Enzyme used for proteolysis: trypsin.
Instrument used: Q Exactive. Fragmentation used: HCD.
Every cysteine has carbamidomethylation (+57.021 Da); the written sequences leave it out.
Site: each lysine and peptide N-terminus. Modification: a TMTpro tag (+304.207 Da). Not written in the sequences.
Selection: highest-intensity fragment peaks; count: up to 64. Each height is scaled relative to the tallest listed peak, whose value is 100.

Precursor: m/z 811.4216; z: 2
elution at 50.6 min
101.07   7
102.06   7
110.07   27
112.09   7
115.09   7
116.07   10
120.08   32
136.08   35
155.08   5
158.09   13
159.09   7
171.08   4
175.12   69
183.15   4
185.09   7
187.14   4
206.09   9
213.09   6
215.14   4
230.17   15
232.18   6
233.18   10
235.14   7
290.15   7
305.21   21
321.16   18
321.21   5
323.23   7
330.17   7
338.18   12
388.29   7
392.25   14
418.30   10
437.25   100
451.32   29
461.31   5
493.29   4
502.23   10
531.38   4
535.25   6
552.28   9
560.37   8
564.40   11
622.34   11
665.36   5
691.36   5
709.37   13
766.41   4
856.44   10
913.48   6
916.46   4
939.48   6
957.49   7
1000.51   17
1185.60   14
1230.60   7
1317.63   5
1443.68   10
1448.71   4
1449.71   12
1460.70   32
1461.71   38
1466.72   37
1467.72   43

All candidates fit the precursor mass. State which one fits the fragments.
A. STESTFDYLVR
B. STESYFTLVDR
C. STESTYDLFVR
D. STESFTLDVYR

D, namely STESFTLDVYR. b and y ion matches: 10 for A, 9 for B, 8 for C and 16 for D.

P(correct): 0.99
Peak labels: immonium E = 102.06, immonium R-NH3 = 112.09, immonium F = 120.08, immonium Y = 136.08, y1-NH3 = 158.09, y1 = 175.12, internal-TL-CO = 187.14, internal-TL = 215.14, cleaved tag = 305.21, y2-NH3 = 321.16, internal-TLD = 330.17, y2 = 338.18, b1 = 392.25, y3 = 437.25, b2 = 493.29, y4-NH3 = 535.25, y4 = 552.28, b3 = 622.34, y5 = 665.36, b4-H2O = 691.36, b4 = 709.37, y6 = 766.41, b5 = 856.44, y7 = 913.48, b6-H2O = 939.48, b6 = 957.49, y8 = 1000.51, b8 = 1185.60, y10 = 1230.60